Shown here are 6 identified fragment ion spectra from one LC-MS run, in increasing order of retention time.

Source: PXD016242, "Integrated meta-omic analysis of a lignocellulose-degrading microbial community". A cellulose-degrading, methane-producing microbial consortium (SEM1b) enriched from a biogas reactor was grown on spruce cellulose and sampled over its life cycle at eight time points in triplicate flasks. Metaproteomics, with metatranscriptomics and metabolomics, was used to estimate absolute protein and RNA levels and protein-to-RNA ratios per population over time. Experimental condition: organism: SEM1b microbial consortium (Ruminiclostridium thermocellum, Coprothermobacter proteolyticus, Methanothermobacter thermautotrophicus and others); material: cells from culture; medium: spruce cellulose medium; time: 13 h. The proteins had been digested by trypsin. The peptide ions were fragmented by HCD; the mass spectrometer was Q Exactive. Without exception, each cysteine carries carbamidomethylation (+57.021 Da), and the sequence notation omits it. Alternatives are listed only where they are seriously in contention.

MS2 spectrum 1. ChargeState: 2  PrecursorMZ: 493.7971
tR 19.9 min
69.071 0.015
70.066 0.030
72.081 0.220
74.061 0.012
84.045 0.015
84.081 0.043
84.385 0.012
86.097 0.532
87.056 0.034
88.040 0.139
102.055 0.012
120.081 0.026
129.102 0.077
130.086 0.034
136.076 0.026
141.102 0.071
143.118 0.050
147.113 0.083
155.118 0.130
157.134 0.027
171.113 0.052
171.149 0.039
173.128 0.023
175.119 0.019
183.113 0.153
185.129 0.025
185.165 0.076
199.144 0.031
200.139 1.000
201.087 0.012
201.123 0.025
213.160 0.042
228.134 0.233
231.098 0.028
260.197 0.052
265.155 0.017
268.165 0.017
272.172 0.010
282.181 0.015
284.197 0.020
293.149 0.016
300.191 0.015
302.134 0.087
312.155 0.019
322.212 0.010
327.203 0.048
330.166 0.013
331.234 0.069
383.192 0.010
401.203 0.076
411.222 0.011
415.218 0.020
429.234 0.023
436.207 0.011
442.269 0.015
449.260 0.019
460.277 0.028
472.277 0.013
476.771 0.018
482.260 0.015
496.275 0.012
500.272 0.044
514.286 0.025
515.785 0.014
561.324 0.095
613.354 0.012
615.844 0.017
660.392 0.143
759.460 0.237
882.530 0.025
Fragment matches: 200.139 (a2), 86.097 (immonium L/I), 759.460 (y7), 228.134 (b2), 72.081 (immonium V), 183.113 (int(VT-H2O)), 660.392 (y6), 561.324 (y5), 302.134 (int(TEA)), 147.113 (y1), 129.102 (y1-H2O), 185.165 (int(IV-CO)), 401.203 (int(VTEA)), 331.234 (y3), 260.197 (y2), 327.203 (b3), 84.081 (immonium K-NH3), 213.160 (int(IV)), 171.149 (int(VV-CO)), 130.086 (y1-NH3), 87.056 (a1), 199.144 (int(VV)), 231.098 (int(TE)), 460.277 (y4), 157.134 (int(AL-CO)), 201.123 (int(VT)), 185.129 (int(AL)), 173.128 (int(VT-CO)), 429.234 (int(VVTE)), 415.218 (int(TEAL)), 312.155 (int(VTE-H2O)), 84.045 (immonium E-H2O), 442.269 (y4-H2O), 300.191 (int(VVT)), 282.181 (int(VVT-H2O)), 330.166 (int(VTE)), 74.061 (immonium T), 102.055 (immonium E), 201.087 (int(EA))
ID: NIVVTEALK - 99%
Theoretical neutral mass: 985.5808 Da
Share of listed intensity explained: 80%
Observed mass: 985.580 Da

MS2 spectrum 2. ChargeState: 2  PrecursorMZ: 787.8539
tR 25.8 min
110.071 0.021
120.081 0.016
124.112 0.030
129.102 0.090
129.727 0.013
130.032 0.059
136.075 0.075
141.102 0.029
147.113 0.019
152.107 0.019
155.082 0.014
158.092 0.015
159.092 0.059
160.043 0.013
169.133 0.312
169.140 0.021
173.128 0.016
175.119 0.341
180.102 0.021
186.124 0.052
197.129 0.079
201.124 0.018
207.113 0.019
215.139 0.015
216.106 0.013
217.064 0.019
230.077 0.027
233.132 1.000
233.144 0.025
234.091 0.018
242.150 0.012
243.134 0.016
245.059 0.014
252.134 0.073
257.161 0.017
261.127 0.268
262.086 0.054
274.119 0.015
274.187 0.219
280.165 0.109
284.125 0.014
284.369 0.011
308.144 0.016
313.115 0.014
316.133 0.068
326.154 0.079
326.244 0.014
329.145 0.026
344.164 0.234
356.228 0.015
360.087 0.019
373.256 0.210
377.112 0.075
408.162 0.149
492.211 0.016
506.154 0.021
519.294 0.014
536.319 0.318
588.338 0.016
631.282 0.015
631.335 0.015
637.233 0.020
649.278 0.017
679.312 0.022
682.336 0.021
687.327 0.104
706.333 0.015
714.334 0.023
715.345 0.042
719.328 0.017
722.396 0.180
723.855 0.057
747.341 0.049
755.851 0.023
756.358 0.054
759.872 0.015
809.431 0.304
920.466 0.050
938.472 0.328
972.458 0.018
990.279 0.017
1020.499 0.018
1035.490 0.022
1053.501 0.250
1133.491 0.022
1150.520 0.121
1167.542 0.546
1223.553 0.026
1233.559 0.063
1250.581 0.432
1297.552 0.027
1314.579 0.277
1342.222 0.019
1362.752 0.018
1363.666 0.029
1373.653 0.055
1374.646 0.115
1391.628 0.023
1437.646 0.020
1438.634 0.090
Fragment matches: 233.132 (a2), 1167.542 (y9), 1250.581 (y10-CH4SO), 175.119 (y1), 938.472 (y7), 536.319 (y4), 809.431 (y6), 1314.579 (y10), 261.127 (b2), 1053.501 (y8), 344.164 (b3-CH4SO), 274.187 (y2), 373.256 (y3), 722.396 (y5), 408.162 (b3), 1150.520 (y9-NH3), 197.129 (b2-CH4SO), 136.075 (immonium Y), 377.112 (int(M(+15.99)ND)), 159.092 (immonium W), 262.086 (int(M(+15.99)N)), 920.466 (y7-H2O), 1363.666 (y11-CH4SO), 1297.552 (y10-NH3), 230.077 (int(ND)), 755.851 (parent-CH4SO(2+)), 714.334 (y11(2+)), 1035.490 (y8-H2O), 682.336 (y11-CH4SO(2+)), 506.154 (int(M(+15.99)NDE)), 637.233 (b5), 234.091 (int(M(+15.99)N-CO)), 649.278 (y10-NH3(2+)), 257.161 (y2-NH3), 356.228 (y3-NH3), 274.119 (int(SW)), 158.092 (y1-NH3), 519.294 (y4-NH3)
ID: M(+15.99)IM(+15.99)NDESWYVVR - 99%
Theoretical neutral mass: 1573.6905 Da
Share of listed intensity explained: 72%
Observed mass: 1573.693 Da

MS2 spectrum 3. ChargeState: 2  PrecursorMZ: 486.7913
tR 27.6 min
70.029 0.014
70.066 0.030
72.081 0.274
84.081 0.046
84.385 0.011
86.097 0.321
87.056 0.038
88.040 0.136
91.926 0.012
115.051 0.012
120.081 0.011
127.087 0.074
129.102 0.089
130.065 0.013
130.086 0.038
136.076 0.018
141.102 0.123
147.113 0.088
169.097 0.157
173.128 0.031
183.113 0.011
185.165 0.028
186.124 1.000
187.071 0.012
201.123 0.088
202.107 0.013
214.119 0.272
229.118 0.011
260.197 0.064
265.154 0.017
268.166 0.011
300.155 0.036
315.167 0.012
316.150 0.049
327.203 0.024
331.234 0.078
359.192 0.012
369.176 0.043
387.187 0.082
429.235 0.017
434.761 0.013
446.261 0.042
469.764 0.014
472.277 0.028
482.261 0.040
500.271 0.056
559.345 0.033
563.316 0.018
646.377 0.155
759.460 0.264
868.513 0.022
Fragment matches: 186.124 (a2), 86.097 (immonium L/I), 72.081 (immonium V), 214.119 (b2), 759.460 (y7), 646.377 (y6), 88.040 (immonium D), 129.102 (y1-H2O), 147.113 (y1), 201.123 (int(IS)), 387.187 (int(SLDA)), 331.234 (y3), 260.197 (y2), 316.150 (int(SLD)), 84.081 (immonium K-NH3), 446.261 (y4), 87.056 (a1), 130.086 (y1-NH3), 300.155 (int(LDA)), 559.345 (y5), 173.128 (int(IS-CO)), 327.203 (b3), 429.235 (y4-NH3), 187.071 (int(DA)), 229.118 (int(LD)), 183.113 (int(IS-H2O))
ID: NVISLDALK - 99%
Theoretical neutral mass: 971.5651 Da
Share of listed intensity explained: 80%
Observed mass: 971.568 Da

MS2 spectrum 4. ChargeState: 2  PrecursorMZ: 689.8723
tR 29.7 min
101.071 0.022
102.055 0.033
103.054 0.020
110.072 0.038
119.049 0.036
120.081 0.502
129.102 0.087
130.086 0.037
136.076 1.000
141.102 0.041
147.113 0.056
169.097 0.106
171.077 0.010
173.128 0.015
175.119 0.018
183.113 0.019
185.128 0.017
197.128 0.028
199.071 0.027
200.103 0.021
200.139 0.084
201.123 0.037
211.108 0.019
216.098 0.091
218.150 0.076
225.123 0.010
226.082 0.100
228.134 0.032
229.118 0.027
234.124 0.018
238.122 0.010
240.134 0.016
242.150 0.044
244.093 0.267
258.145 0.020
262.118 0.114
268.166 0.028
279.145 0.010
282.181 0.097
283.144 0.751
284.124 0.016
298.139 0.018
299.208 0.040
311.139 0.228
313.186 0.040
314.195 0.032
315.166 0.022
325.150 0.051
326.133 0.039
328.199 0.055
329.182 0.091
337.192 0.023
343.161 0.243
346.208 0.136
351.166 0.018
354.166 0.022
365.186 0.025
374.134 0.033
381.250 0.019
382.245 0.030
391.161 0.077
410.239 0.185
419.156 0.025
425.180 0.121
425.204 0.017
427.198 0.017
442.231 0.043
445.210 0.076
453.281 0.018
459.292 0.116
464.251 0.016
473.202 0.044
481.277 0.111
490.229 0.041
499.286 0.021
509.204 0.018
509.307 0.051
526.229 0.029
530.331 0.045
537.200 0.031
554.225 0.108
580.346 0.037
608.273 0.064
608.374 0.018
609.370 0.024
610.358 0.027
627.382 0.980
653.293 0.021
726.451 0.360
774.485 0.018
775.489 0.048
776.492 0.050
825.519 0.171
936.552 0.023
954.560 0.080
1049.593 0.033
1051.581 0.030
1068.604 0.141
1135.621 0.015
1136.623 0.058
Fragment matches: 136.076 (immonium Y), 627.382 (y6), 283.144 (a2), 120.081 (immonium F), 726.451 (y7), 244.093 (int(NE)), 343.161 (int(NEV)), 311.139 (b2), 410.239 (int(PALQ)), 825.519 (y8), 1068.604 (y10), 346.208 (y3), 425.180 (b3), 459.292 (y4), 262.118 (int(FN)), 481.277 (int(PALQA)), 554.225 (b4), 169.097 (int(PA)), 226.082 (int(NE-H2O)), 282.181 (int(PAL)), 329.182 (y3-NH3), 216.098 (int(NE-CO)), 129.102 (y1-H2O), 200.139 (y2-H2O), 954.560 (y9), 391.161 (int(FNE)), 218.150 (y2), 147.113 (y1), 328.199 (y3-H2O), 325.150 (int(NEV-H2O)), 530.331 (y5), 242.150 (int(LQ)), 442.231 (int(NEVV)), 490.229 (int(FNEV)), 141.102 (int(PA-CO)), 313.186 (int(ALQ)), 130.086 (y1-NH3), 201.123 (y2-NH3), 102.055 (immonium E), 314.195 (y6(2+)), 537.200 (b4-NH3), 1051.581 (y10-NH3), 526.229 (a4), 197.128 (int(VP)), 268.166 (int(VPA)), 610.358 (y6-NH3), 229.118 (int(EV)), 936.552 (y9-H2O), 101.071 (immonium Q), 200.103 (int(QA)), 653.293 (b5), 211.108 (int(EV-H2O)), 381.250 (int(VPAL)), 234.124 (int(FN-CO)), 185.128 (int(AL))
ID: YFNEVVPALQAK - 99%
Theoretical neutral mass: 1377.7293 Da
Share of listed intensity explained: 86%
Observed mass: 1377.730 Da

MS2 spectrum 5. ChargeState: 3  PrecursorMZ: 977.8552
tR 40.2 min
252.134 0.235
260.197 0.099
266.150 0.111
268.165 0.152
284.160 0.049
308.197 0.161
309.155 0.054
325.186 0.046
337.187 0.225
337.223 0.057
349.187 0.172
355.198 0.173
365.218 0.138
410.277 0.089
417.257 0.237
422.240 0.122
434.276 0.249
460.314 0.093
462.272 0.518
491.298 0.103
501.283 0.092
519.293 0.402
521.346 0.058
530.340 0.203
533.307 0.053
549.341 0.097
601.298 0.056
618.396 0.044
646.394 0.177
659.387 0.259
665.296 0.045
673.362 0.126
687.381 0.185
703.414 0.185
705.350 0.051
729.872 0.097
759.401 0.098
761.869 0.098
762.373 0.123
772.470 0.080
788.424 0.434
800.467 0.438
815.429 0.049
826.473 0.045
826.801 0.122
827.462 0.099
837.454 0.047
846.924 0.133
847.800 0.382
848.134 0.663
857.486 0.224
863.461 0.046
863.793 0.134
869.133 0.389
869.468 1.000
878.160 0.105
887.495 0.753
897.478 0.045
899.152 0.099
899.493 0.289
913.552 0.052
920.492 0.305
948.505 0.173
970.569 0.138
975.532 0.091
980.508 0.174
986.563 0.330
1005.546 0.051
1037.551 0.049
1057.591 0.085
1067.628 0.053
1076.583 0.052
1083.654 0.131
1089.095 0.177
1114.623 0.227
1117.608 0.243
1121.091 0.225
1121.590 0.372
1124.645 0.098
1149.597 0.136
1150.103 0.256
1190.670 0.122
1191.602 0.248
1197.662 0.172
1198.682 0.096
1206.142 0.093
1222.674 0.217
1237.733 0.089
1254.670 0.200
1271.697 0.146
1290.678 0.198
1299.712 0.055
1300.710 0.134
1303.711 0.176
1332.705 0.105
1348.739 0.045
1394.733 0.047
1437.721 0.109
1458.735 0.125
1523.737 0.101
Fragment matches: 887.495 (y7), 462.272 (int(PGPPL)), 788.424 (b9), 519.293 (int(PGPPLG)), 1121.590 (y20(2+) isotope), 986.563 (y8), 920.492 (y26(3+)), 659.387 (y5), 1150.103 (y21(2+) isotope), 1117.608 (y21-CH4SO(2+)), 417.257 (y3), 252.134 (b3-H2O), 1114.623 (y9), 1121.091 (y20(2+)), 1222.674 (y23-CH4SO(2+)), 530.340 (y4), 1254.670 (y23(2+)), 1089.095 (y20-CH4SO(2+)), 980.508 (y17(2+)), 948.505 (y17-CH4SO(2+)), 349.187 (int(PGPP)), 1197.662 (y10-CH4SO), 308.197 (int(PPL)), 268.165 (int(PLG)), 365.218 (int(GPPL)), 1149.597 (y21(2+)), 846.924 (y14(2+)), 673.362 (b8-H2O), 1458.735 (y12-CH4SO), 762.373 (y12(2+) isotope), 761.869 (y12(2+)), 549.341 (int(PLGPAI)), 729.872 (y12-CH4SO(2+)), 1206.142 (y22(2+)), 309.155 (b4-H2O), 533.307 (int(PPLGPA)), 325.186 (int(GPLG))
ID: ATPGPPLGPAIGPLGINM(+15.99)M(+15.99)QVVEEINRK - 99%
Theoretical neutral mass: 2930.5358 Da
Share of listed intensity explained: 47%
Observed mass: 2930.544 Da

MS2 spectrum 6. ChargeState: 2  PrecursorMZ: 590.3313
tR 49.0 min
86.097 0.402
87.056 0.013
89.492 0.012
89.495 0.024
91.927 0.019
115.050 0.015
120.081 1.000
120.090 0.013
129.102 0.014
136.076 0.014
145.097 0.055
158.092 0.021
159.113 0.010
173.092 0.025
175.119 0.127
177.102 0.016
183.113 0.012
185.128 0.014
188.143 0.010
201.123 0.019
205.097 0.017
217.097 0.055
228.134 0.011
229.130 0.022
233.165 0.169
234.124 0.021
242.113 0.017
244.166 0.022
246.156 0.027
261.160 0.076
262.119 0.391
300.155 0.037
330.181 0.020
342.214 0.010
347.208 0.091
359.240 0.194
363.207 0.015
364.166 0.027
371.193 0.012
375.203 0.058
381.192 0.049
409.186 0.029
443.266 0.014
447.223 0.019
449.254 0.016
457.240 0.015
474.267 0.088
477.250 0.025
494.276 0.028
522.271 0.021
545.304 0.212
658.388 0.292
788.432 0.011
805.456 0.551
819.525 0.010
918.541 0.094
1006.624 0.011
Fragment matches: 120.081 (immonium F), 805.456 (y7), 86.097 (immonium L/I), 262.119 (b3), 658.388 (y6), 545.304 (y5), 359.240 (y3), 233.165 (int(FI-CO)), 175.119 (y1), 918.541 (y8), 347.208 (a4), 474.267 (y4), 261.160 (int(FI)), 375.203 (b4), 300.155 (int(LAD)), 494.276 (a5), 246.156 (y2), 229.130 (y2-NH3), 158.092 (y1-NH3), 522.271 (b5), 234.124 (a3), 447.223 (int(FLAD)), 205.097 (int(GF)), 177.102 (int(GF-CO)), 457.240 (y4-NH3), 115.050 (b2), 185.128 (int(LA)), 87.056 (a2), 371.193 (int(ADLA)), 788.432 (y7-NH3), 342.214 (y3-NH3)
ID: GGFIFLADLAR - 99%
Theoretical neutral mass: 1178.6448 Da
Share of listed intensity explained: 88%
Observed mass: 1178.648 Da